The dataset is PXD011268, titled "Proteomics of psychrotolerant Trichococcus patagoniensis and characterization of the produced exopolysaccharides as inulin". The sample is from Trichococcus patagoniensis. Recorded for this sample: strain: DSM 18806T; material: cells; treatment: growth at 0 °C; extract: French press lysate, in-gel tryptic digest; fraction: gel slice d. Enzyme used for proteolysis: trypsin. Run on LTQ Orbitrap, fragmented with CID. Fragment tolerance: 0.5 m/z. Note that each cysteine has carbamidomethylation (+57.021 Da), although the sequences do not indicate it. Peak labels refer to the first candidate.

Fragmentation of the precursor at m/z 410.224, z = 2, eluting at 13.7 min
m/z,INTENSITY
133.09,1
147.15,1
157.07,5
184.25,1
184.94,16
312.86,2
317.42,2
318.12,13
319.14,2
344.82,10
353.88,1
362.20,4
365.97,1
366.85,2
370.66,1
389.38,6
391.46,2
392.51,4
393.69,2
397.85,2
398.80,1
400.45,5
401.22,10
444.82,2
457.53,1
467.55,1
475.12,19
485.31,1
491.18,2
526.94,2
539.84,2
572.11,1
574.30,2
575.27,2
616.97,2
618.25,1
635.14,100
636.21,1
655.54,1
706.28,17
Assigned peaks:
362.20: y3 +NTK
475.12: y4 +L
635.14: y5 +C
318.12: y5^2
706.28: y6 +A
184.94: b2 +LA
157.07: a2
344.82: b3 or y6-H2O^2
401.22: precursor-H2O^2
636.21: y5 iso1
Possible peptides:
1) LACLNTK (99%)
PTMs: only the fixed ones
Elemental formula: C34H62N10O11S
Theoretical neutral mass: 818.4320 Da
Share of listed intensity explained: 77%
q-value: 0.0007
Protein match: Zinc transport system ATP-binding protein (C8U37_10215, A0A2T5IQ06)
Protein positions: 208-214
Protein's organism: Trichococcus patagoniensis
Observed mass: 818.433 Da
Residues the ladder does not order: N5-K7